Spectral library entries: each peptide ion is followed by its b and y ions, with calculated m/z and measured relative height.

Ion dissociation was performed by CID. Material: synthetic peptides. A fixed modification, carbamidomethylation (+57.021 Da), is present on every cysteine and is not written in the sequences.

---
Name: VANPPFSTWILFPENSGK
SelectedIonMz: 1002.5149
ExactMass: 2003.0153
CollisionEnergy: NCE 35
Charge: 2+
masses: [405.21, 626.33, 631.30, 713.36, 778.37, 811.91, 814.41, 860.44, 891.46, 917.46, 952.98, 1113.57, 1190.62, 1226.66, 1291.67, 1373.73, 1378.70, 1622.82, 1719.87]
heights: [1, 1, 36, 2, 21, 1, 3, 100, 13, 12, 2, 6, 6, 8, 5, 17, 3, 3, 2]
label: ["y4", "b6", "y6", "b7", "y7", "y14²⁺", "b8", "y15²⁺", "y8", "y16²⁺", "y17²⁺", "b10", "y10", "b11", "y11", "b12", "y12", "y14", "y15"]

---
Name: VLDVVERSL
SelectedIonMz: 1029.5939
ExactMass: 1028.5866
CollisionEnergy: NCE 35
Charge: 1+
masses: [328.19, 375.24, 427.26, 504.28, 526.32, 603.35, 655.37, 702.41, 811.47, 817.44, 898.50]
heights: [5, 11, 5, 2, 2, 2, 2, 100, 19, 7, 7]
label: ["b3", "y3", "b4", "y4", "b5", "y5", "b6", "y6", "b7", "y7", "b8"]

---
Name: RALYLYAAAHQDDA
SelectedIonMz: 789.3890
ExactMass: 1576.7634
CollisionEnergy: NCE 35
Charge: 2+
masses: [341.23, 448.17, 461.76, 497.28, 504.29, 565.81, 585.23, 617.38, 619.28, 629.84, 656.26, 675.82, 687.35, 711.34, 727.30, 744.87, 780.44, 798.34, 851.48, 922.51, 961.40, 993.55, 1074.49, 1130.61, 1237.55]
heights: [3, 7, 2, 2, 7, 17, 35, 16, 3, 53, 14, 2, 67, 2, 16, 100, 31, 5, 13, 28, 8, 60, 4, 36, 3]
label: ["b3", "y4", "b8²⁺", "b9²⁺", "b4", "b10²⁺", "y5", "b5", "y11²⁺", "b11²⁺", "y6", "y12²⁺", "b12²⁺", "y13²⁺", "y7", "b13²⁺", "b6", "y8", "b7", "b8", "y9", "b9", "y10", "b10", "y11"]